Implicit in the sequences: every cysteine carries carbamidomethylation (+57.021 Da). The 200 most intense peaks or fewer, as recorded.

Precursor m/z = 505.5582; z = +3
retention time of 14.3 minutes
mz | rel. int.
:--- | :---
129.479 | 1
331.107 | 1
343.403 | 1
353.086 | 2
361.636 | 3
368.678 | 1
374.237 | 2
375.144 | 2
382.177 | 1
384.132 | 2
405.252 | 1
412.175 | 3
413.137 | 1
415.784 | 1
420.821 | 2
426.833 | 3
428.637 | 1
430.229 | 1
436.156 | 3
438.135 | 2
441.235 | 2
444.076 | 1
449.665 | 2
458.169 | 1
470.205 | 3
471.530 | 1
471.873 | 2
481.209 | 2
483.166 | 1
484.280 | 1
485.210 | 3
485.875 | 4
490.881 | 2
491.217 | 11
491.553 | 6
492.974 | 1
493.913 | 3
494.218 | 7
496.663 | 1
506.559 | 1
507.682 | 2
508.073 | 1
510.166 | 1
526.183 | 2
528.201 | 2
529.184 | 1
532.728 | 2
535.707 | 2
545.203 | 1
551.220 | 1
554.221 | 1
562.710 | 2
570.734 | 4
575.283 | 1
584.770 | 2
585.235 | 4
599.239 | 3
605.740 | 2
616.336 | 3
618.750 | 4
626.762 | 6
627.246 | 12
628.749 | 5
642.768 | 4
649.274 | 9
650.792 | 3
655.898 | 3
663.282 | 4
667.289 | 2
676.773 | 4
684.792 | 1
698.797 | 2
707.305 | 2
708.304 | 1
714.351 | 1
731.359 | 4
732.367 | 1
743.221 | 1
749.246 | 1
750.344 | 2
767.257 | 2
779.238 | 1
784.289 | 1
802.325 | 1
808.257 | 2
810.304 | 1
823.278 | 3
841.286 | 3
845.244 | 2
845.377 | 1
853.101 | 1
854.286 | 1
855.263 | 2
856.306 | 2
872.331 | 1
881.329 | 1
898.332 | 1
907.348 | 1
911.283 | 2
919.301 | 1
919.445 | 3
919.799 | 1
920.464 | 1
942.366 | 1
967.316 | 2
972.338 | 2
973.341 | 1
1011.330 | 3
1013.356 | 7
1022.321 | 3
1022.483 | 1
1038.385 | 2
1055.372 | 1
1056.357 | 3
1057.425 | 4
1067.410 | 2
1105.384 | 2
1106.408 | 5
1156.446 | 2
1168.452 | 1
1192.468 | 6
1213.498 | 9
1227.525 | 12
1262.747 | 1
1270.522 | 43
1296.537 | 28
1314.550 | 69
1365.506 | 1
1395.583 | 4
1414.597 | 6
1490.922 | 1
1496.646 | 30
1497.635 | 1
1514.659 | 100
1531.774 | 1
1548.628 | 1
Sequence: TVTLQTSDNQNIK plus an iron(III) ion in place of three protons (+52.911 Da), site not determined (prob. 0.90)
Source protein: E3 ubiquitin ligase complex SCF subunit (PDIGIT_LOCUS6329, A0A9W4XQ39)
Organism: Periconia digitata
Peak annotations:
* 374.237 = y3
* 616.336 = y5
* 436.156 = y7++
* 972.338 = y8
* 1213.498 = y10
* 1314.550 = y11
* 707.305 = y12++
* 471.873 = y12+++
* 1013.356 = b9
* 767.257 = y6-NH3
* 384.132 = y6-NH3++
* 854.286 = y7-NH3
* 1296.537 = y11-H2O
* 1395.583 = y12-H2O
* 698.797 = y12-NH3++
* 714.351 = b7-NH3
* 881.329 = b8-H2O
* 1514.659 = parent
* 430.229 = internal LQTS
* 973.341 = y8 13C

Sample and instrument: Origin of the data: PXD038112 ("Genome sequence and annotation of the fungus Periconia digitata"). The sample is from Periconia digitata. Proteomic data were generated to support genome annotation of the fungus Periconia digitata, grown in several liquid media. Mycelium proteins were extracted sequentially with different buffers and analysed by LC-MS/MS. Experimental condition: strain: Y3 (CNCM I-4278); material: mycelium. The proteins were cleaved with trypsin. Acquisition instrument: timsTOF Pro.